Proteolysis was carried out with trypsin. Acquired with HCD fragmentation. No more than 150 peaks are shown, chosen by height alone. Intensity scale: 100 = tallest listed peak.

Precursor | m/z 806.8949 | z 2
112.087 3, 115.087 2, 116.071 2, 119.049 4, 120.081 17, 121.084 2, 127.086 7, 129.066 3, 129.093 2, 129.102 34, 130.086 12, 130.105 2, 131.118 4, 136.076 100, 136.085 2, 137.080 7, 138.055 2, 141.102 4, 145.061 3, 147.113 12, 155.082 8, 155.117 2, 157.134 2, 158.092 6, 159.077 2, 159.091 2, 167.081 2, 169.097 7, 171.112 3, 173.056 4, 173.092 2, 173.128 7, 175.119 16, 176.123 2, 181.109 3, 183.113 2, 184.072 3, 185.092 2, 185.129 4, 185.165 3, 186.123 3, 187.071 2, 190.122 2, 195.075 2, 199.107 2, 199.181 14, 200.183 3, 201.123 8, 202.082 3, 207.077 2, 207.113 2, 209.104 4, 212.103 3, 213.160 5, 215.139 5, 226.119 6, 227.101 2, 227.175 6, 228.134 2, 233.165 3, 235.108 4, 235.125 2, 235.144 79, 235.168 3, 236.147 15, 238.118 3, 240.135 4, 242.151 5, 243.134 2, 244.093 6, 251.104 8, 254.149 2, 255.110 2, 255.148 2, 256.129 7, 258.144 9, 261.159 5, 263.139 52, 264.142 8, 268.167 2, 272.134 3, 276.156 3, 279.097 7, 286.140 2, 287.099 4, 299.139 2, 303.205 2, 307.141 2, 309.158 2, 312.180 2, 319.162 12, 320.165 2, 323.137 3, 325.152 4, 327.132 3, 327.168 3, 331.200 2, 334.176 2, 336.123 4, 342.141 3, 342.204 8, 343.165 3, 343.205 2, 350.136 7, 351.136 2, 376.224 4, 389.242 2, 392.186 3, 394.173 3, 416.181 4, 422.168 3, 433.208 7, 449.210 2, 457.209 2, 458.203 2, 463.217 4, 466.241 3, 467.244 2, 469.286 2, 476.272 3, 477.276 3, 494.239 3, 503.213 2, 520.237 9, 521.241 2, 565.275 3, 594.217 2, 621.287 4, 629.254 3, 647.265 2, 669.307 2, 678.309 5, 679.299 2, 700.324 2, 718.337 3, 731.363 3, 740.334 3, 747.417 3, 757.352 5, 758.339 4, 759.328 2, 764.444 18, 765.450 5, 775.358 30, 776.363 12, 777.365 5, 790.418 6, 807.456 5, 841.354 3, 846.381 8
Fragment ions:
ion	m/z
int(PG-28)	127.09
y1-18	129.10
y1-17	130.09
y1-18+i	130.11
Imm-Y	136.08
Imm-Y+i	137.08
int(AP-28)	141.10
y1	147.11
int(PG)	155.08
int(GT)	159.08
int(AP)	169.10
int(SN-18)	184.07
int(VL-28)	185.17
int(LL-28)	199.18
int(LL-28)+i	200.18
int(SN)	202.08
int(YA-28)	207.11
int(VL)	213.16
int(APG)	226.12
int(LL)	227.18
int(YA)	235.11
a2	235.14
a2+i	236.15
int(PGT-18)	238.12
int(DY-28)	251.10
int(PGT)	256.13
b2	263.14
b2+i	264.14
int(DY)	279.10
int(ND[Carbamidomethyl])	287.10
y2	319.16
y2+i	320.17
int(APGT)	327.17
int(LLD)	342.20
int(PGTS)	343.17
int(LLD)+i	343.21
int(DYA)	350.14
int(DYA)+i	351.14
b3	376.22
y3-17	416.18
y3	433.21
int(LDYA)	463.22
y4-17	503.21
y4	520.24
y4+i	521.24
y5	621.29
int(PGTSND[Carbamidomethyl])	629.25
y6	678.31
y7-18	757.35
y7-17	758.34
y7	775.36
y7+i	776.36
y7+2i	777.37
Top hit: YVLLDYAPGTSND[Carbamidomethyl]K (strong)
Monoisotopic mass: 1611.7781 Da
Share of listed intensity explained: 63%
Precursor neutral mass: 1611.775 Da